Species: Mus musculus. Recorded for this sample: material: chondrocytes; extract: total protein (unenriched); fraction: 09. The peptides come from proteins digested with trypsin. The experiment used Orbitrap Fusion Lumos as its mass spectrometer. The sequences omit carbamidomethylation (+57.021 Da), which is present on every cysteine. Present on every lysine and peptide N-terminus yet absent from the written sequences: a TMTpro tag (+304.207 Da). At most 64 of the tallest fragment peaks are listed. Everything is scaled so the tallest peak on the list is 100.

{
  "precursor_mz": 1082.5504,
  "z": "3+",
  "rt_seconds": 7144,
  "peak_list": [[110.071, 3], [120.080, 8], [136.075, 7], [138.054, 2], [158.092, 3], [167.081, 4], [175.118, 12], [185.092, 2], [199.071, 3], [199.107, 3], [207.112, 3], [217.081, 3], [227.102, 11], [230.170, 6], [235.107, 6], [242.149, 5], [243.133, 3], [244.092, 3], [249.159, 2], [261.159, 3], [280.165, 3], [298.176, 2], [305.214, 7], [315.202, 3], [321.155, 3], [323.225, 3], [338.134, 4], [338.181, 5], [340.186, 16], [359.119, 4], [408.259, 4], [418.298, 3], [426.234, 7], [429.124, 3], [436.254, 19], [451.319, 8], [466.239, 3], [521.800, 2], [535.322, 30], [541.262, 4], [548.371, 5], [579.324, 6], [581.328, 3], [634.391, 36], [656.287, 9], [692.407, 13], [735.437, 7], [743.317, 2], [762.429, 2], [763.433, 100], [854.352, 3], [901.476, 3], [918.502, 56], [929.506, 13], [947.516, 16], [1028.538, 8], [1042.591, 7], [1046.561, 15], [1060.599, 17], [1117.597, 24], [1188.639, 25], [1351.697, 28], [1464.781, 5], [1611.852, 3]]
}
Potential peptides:
  MVVEPSLQDDSEFLYAAQPELLQYR | near certain
PTMs: only the fixed ones | Chemical formula: C140[13C]7H226N32[15N]2O46S | Calculated monoisotopic mass: 3244.6287 Da | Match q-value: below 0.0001 | Organism: Mus musculus | Precursor neutral mass: 3244.629 Da
Marked peaks: 120.080 immonium F; 136.075 immonium Y; 158.092 y1-NH3; 167.081 int(PS-H2O); 175.118 y1; 185.092 int(PS); 199.071 int(SE-H2O); 199.107 int(EP-CO); 207.112 int(YA-CO); 217.081 int(SE); 227.102 int(EP); 235.107 int(YA); 242.149 int(LQ); 243.133 int(EL); 244.092 int(QD); 261.159 int(FL); 280.165 int(PSL-H2O); 298.176 int(PSL); 305.214 whole tag; 321.155 y2-NH3; 338.181 y2; 340.186 int(PEL); 359.119 int(QDD); 408.259 a1; 426.234 int(PSLQ); 436.254 b1; 466.239 y3; 535.322 b2; 541.262 int(PSLQD); 579.324 y4; 581.328 int(PELLQ); 634.391 b3; 656.287 int(PSLQDD); 692.407 y5; 735.437 a4; 763.433 b4; 901.476 y7-NH3; 918.502 y7; 929.506 b6-H2O; 947.516 b6; 1042.591 b7-H2O; 1046.561 y8; 1060.599 b7; 1117.597 y9; 1351.697 y11; 1464.781 y12; 1611.852 y13